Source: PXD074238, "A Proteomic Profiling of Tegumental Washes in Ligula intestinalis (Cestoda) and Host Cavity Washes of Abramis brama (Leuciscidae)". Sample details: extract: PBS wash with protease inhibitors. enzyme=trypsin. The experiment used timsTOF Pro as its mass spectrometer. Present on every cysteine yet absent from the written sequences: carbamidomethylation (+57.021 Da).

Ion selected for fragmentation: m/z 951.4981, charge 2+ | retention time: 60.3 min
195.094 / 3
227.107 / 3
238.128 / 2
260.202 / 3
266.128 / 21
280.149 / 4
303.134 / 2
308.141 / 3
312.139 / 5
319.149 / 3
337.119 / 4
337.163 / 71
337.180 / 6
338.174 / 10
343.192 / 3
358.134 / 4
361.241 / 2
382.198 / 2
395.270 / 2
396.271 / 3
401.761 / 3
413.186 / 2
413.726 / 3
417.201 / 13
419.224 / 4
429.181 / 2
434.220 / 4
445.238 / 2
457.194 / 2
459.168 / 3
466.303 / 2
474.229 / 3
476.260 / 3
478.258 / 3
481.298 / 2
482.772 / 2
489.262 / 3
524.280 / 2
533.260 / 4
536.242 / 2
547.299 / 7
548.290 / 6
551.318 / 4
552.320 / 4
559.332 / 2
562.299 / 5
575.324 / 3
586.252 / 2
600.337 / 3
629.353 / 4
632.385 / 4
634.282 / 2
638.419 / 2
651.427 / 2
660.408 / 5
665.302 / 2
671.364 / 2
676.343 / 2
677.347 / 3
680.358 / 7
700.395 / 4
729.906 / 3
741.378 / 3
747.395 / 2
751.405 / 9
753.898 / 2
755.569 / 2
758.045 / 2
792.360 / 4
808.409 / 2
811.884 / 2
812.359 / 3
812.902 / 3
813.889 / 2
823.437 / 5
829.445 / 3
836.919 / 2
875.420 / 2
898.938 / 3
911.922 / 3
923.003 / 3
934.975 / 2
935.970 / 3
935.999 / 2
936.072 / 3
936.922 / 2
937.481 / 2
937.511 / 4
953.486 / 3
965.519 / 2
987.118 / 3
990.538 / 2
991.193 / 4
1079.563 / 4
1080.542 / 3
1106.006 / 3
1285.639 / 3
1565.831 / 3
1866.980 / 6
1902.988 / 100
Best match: GHAAPILYAAWAEAGYIK, 99%
Elemental formula: C91H132N22O23
Bond coverage: 11 of 17
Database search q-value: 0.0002
Measured neutral mass: 1900.982 Da
Stretches of unproven order: H2-A3, L7-Y8, A14-Y16, I17-K18
Matched peaks: 238.128 -> a3; 260.202 -> y2; 266.128 -> b3; 319.149 -> b4-H2O; 337.163 -> b4; 434.220 -> b5; 547.299 -> b6; 551.318 -> y5; 676.343 -> b13^2; 680.358 -> y6; 751.405 -> y7; 812.902 -> b16-H2O^2; 823.437 -> b8; 923.003 -> y17^2; 937.481 -> y8; 965.519 -> b10; 1079.563 -> y10; 1565.831 -> y14